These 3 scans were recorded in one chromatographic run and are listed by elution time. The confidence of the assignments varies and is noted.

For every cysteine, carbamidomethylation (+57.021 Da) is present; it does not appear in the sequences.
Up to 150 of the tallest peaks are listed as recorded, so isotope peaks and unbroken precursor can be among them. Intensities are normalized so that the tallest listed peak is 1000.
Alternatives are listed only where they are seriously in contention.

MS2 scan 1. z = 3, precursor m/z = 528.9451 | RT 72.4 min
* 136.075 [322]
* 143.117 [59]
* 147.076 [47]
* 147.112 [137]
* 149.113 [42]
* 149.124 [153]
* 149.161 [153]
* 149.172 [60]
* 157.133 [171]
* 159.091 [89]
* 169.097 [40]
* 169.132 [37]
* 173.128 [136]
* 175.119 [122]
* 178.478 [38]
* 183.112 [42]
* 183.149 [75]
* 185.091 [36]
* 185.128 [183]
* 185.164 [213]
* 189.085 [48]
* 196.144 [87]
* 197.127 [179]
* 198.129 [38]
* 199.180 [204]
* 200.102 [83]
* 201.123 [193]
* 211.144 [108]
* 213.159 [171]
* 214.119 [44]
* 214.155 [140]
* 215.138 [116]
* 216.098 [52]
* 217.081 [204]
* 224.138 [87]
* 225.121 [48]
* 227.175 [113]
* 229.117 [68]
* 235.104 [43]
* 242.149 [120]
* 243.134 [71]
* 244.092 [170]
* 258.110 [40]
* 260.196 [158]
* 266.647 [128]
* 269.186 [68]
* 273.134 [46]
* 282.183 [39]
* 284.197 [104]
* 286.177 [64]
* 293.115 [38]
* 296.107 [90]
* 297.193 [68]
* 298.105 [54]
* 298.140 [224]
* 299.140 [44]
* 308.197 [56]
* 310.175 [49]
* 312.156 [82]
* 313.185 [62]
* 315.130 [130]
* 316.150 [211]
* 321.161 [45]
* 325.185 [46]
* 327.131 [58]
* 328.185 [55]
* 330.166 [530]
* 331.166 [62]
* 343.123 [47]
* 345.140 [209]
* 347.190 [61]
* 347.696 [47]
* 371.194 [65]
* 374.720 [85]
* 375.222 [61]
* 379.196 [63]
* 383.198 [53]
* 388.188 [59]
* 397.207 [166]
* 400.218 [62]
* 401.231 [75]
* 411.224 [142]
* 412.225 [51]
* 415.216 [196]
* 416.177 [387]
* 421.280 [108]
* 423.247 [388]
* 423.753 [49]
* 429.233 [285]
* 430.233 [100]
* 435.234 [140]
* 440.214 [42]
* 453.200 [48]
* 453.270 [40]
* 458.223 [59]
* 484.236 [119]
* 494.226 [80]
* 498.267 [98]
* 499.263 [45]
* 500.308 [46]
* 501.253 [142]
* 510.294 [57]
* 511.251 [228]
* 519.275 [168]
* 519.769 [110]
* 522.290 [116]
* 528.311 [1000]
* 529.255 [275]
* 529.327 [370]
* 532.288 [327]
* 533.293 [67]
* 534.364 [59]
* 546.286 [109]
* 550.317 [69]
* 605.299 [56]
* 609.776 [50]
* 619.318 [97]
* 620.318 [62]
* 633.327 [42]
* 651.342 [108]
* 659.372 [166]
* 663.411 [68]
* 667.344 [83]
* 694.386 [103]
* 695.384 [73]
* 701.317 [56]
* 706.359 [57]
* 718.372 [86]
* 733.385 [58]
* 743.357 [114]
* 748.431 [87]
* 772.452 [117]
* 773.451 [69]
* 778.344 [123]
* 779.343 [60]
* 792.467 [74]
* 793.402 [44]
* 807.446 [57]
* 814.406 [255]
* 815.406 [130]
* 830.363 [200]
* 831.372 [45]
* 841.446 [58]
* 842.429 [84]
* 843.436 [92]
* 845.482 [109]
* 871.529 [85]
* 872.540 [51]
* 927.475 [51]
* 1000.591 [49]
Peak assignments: 532.288: y4, 136.075: Y immonium, 435.234: y3, 266.647: y4++, 175.119: y1, 421.280: b4, 211.144: b2, 619.318: y5, 183.149: a2, 663.411: b6, 533.293: y4 isotope, 620.318: y5 isotope, 534.364: b5, 388.188: y7-H2O++, 308.197: b3, 453.200: y8-NH3++
Matches:
  IPPIIEESSSPPYR	0.90
Error: -3.8 ppm; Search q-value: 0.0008; Measured neutral mass: 1583.813 Da; Order not shown by the fragments: I1-P2, E7-S9, P12-Y13

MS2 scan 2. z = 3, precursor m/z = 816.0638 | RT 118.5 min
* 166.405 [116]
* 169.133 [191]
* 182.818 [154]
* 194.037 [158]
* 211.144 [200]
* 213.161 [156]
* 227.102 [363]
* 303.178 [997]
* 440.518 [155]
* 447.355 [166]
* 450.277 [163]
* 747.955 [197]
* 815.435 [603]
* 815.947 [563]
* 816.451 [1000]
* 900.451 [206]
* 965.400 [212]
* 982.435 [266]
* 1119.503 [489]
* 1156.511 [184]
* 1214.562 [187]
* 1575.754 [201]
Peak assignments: 303.178: y2, 1119.503: y8, 227.102: int. PE, 982.435: y7, 965.400: y7-NH3, 1575.754: b13-NH3, 211.144: b2, 1214.562: y9-H2O
Matches:
  IPEYQQLLNDIHQCYLDQR	0.60
Measured neutral mass: 2445.170 Da

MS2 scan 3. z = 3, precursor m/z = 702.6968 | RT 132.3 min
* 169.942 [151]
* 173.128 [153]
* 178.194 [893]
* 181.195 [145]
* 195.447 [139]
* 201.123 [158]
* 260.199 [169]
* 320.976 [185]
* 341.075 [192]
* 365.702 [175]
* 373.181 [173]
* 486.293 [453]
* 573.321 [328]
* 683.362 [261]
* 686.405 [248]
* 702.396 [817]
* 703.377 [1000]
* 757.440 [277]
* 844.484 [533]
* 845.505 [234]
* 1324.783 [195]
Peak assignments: 844.484: y8, 486.293: y4, 573.321: y5, 757.440: y7, 686.405: y6, 260.199: y2
Matches:
  SSSSESVDAVLSLSALSPEIK	0.90
Error: -2.6 ppm; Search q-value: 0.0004; Measured neutral mass: 2105.069 Da; Order not shown by the fragments: S1-L13, P18-E19, I20-K21

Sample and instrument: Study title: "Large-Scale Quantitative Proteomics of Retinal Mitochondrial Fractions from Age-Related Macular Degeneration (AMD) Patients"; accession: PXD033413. The sample was sourced from Homo sapiens. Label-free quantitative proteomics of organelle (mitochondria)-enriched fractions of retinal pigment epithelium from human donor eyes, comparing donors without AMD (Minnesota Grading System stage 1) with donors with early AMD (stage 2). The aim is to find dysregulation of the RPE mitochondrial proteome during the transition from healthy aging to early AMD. Experimental condition: material: retinal pigment epithelium, organelle-enriched fraction; clinical group: early AMD (Minnesota Grading System stage 2). Peptides were generated by digestion with trypsin. Spectra were acquired on Orbitrap Fusion Lumos.